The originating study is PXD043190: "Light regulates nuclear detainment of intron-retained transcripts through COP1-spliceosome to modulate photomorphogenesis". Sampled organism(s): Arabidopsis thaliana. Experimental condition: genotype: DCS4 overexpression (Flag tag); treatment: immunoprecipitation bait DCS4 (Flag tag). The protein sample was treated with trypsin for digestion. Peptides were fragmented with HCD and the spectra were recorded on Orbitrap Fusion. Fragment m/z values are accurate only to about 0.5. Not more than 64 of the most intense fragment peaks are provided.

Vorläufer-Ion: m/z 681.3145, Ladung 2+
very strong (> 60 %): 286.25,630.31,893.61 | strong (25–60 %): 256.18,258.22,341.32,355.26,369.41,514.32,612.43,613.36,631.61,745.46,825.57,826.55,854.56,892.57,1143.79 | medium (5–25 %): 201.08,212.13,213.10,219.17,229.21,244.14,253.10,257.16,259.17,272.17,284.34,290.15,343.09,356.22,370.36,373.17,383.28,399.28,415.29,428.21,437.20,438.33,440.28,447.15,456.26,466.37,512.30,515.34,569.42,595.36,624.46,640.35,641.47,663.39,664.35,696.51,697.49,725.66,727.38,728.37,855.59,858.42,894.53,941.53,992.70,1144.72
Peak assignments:
219.17 y2 +IS
286.25 b2 +VW
399.28 b3 +L
514.32 b4 +D
725.66 b6 +PN
854.56 b7 +E
941.53 b8 +S
1143.79 b10 +SD
258.22 a2
1144.72 b10 isotope
Ranking:
1) VWLDPNESSDIS, toss-up, 60%